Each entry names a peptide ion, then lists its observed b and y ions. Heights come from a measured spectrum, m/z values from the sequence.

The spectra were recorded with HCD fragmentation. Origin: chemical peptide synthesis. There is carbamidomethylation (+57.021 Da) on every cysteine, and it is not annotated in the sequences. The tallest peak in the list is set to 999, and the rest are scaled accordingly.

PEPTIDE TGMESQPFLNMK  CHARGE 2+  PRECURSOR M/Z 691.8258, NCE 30
147.1128:100 [y1]
159.0764:100 [b2]
278.1533:50 [y2]
290.1169:120 [b3]
375.2044:20 [y6^2]
392.1962:220 [y3]
419.1595:110 [b4]
505.2803:120 [y4]
506.1915:40 [b5]
634.2501:50 [b6]
652.3487:50 [y5]
749.4014:999 [y6]
877.4600:30 [y7]
964.4921:410 [y8]
1093.5347:210 [y9]
1224.5752:40 [y10]

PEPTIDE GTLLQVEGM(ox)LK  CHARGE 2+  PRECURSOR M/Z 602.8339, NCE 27
147.1128:80 [y1]
159.0764:50 [b2]
260.1969:80 [y2]
272.1605:360 [b3]
385.2445:210 [b4]
407.2323:30 [y3]
410.7153:70 [y7^2]
464.2537:290 [y4]
467.2573:130 [y8^2]
513.3031:60 [b5]
523.7994:80 [y9^2]
574.3232:20 [y10^2]
593.2963:480 [y5]
612.3715:50 [b6]
692.3647:829 [y6]
741.4141:30 [b7]
820.4233:999 [y7]
933.5074:490 [y8]
945.4710:10 [b9]
1046.5914:80 [y9]

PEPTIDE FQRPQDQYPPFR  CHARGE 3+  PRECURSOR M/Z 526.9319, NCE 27
175.1190:20 [y1]
258.6501:300 [y4^2]
276.1343:50 [b2]
329.1770:20 [b5^2]
340.1818:20 [y5^2]
386.6905:60 [b6^2]
419.2401:170 [y3]
432.2354:60 [b3]
450.7198:250 [b7^2]
516.2929:999 [y4]
532.2514:170 [b8^2]
574.2802:30 [y9^2]
652.3307:250 [y10^2]
657.3467:40 [b5]
679.3562:170 [y5]
716.3600:120 [y11^2]
772.3737:90 [b6]
807.4148:30 [y6]
900.4323:230 [b7]
922.4418:20 [y7]
1063.4956:110 [b8]

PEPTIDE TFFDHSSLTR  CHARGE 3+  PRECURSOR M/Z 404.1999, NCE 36
175.1190:280 [y1]
249.1234:30 [b2]
276.1666:80 [y2]
350.6905:300 [y6^2]
389.2507:80 [y3]
408.2039:90 [y7^2]
476.2827:370 [y4]
481.7382:60 [y8^2]
563.3148:999 [y5]
700.3737:260 [y6]
815.4006:130 [y7]
962.4690:20 [y8]

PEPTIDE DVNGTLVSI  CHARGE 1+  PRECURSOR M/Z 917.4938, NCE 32
215.1026:475 [b2]
219.1339:400 [y2]
329.1456:425 [b3]
487.2147:899 [b5]
600.2988:999 [b6]
699.3672:300 [b7]
786.3992:125 [b8]

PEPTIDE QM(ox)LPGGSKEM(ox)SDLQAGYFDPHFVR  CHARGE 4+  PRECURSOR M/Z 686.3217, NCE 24
175.1190:69 [y1]
274.1874:34 [y2]
276.1013:310 [b2]
279.6610:34 [y4^2]
328.1874:999 [y5^2]
385.7008:34 [y6^2]
389.1853:241 [b3]
421.2558:103 [y3]
459.2350:103 [y7^2]
540.7667:103 [y8^2]
558.3147:69 [y4]
569.2775:241 [y9^2]
600.2810:34 [b6]
604.7960:276 [y10^2]
647.2761:103 [b12^2]
655.3674:551 [y5]
668.8253:172 [y11^2]
725.3673:69 [y12^2]
753.0162:103 [y20^3]
767.8474:34 [b14^2]
770.3944:207 [y6]
785.3672:964 [y21^3]
823.0619:172 [y22^3]
826.3968:34 [y14^2]
831.8767:69 [b16^2]
899.9145:69 [y15^2]
917.4628:207 [y7]
964.4358:34 [y16^2]
1044.4561:34 [b19^2]
1080.5261:69 [y8]
1137.5476:138 [y9]
1208.5847:69 [y10]

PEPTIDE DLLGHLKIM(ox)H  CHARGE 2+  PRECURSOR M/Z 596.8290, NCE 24
156.0768:999 [y1]
229.1183:320 [b2]
303.1122:170 [y2]
325.1870:10 [b6^2]
342.2024:110 [b3]
397.7207:200 [y6^2]
399.2238:60 [b4]
416.1962:130 [y3]
426.2314:400 [y7^2]
482.7735:679 [y8^2]
519.2943:70 [b9^2]
536.2827:190 [b5]
539.3155:360 [y9^2]
544.2912:200 [y4]
649.3668:160 [b6]
657.3752:250 [y5]
777.4617:90 [b7]
794.4341:120 [y6]
851.4556:320 [y7]
890.5458:140 [b8]
964.5397:70 [y8]
1037.5812:430 [b9]

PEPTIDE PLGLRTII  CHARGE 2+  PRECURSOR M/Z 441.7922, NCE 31
132.1019:50 [y1]
211.1441:120 [b2]
268.1656:20 [b3]
319.7029:30 [b6^2]
376.2449:20 [b7^2]
502.3347:40 [y4]
615.4188:40 [y5]
638.3984:40 [b6]
672.4403:999 [y6]
751.4825:30 [b7]
785.5244:669 [y7]

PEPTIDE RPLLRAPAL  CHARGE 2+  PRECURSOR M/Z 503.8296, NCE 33
132.1019:240 [y1]
203.1390:20 [y2]
254.1611:20 [b2]
300.1918:200 [y3]
318.7188:280 [b5^2]
354.2374:140 [b6^2]
367.2452:40 [b3]
371.2289:80 [y4]
425.7791:220 [y8^2]
438.2823:80 [b8^2]
480.3293:100 [b4]
527.3300:30 [y5]
636.4304:30 [b5]
640.4141:130 [y6]
753.4981:140 [y7]
850.5509:999 [y8]

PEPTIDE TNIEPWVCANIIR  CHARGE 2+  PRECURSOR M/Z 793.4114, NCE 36
175.1190:80 [y1]
216.0979:879 [b2]
288.2030:30 [y2]
329.1819:170 [b3]
401.2871:20 [y3]
458.2245:20 [b4]
515.3300:30 [y4]
564.8028:50 [y9^2]
586.3671:60 [y5]
746.3978:270 [y6]
845.4662:260 [y7]
1031.5455:120 [y8]
1128.5983:999 [y9]
1257.6409:140 [y10]
1370.7250:30 [y11]

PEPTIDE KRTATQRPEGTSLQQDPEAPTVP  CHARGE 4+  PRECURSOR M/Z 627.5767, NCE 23
116.0706:999 [y1]
215.1390:57 [y2]
413.2395:34 [y4]
438.5689:11 [b12^3]
476.2635:23 [b13^3]
518.9498:172 [b14^3]
561.6359:80 [b15^3]
599.9783:321 [b16^3]
613.3192:34 [y6]
613.8336:23 [b11^2]
632.3292:46 [b17^3]
657.3497:103 [b12^2]
675.3434:184 [b18^3]
699.0224:333 [b19^3]
710.3719:92 [y7]
713.8917:333 [b13^2]
731.3734:46 [b20^3]
765.0559:276 [b21^3]
777.9210:276 [b14^2]
798.0787:195 [b22^3]
825.3989:23 [y8]
841.9503:92 [b15^2]
899.4637:413 [b16^2]
953.4575:23 [y9]
1012.5114:92 [b18^2]
1048.0300:379 [b19^2]
1147.0802:23 [b21^2]

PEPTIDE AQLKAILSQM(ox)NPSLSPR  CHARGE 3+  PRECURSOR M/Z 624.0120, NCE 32
175.1190:30 [y1]
200.1030:210 [b2]
272.1717:120 [y2]
313.1870:60 [b3]
328.6899:220 [y6^2]
359.2037:190 [y3]
369.7473:30 [b7^2]
385.7114:20 [y7^2]
413.2633:30 [b8^2]
441.2820:20 [b4]
459.2291:20 [y8^2]
472.2878:150 [y4]
477.2926:30 [b9^2]
512.3191:90 [b5]
550.8102:80 [b10^2]
559.3198:200 [y5]
623.3165:30 [y11^2]
625.4032:210 [b6]
656.3726:999 [y6]
738.4872:180 [b7]
770.4155:320 [y7]
779.4245:10 [y14^2]
825.5193:60 [b8]
835.9666:10 [y15^2]
917.4509:120 [y8]
953.5778:70 [b9]
1100.6133:20 [b10]
1132.5415:20 [y10]
1214.6561:40 [b11]

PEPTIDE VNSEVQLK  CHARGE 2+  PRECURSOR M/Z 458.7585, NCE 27
147.1128:80 [y1]
214.1186:420 [b2]
260.1969:120 [y2]
301.1506:40 [b3]
352.2029:20 [y6^2]
388.2554:120 [y3]
409.2243:40 [y7^2]
430.1932:30 [b4]
487.3239:340 [y4]
616.3665:140 [y5]
703.3985:999 [y6]
817.4414:559 [y7]

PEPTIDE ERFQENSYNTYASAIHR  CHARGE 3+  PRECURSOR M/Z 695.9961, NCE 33
175.1190:200 [y1]
248.6532:10 [y4^2]
286.1510:50 [b2]
292.1692:40 [y5^2]
312.1779:140 [y2]
327.6877:40 [y6^2]
402.6854:10 [b6^2]
409.2194:50 [y7^2]
425.2619:120 [y3]
433.2194:30 [b3]
446.2014:120 [b7^2]
459.7432:30 [y8^2]
496.2990:180 [y4]
561.2780:110 [b4]
583.3311:669 [y5]
584.7545:30 [b9^2]
635.2784:140 [b10^2]
654.3682:999 [y6]
690.3206:200 [b5]
804.3635:210 [b6]
817.4315:559 [y7]
891.3955:450 [b7]
918.4792:310 [y8]
1032.5221:280 [y9]
1054.4589:280 [b8]
1168.5018:170 [b9]
1195.5854:20 [y10]
1269.5494:90 [b10]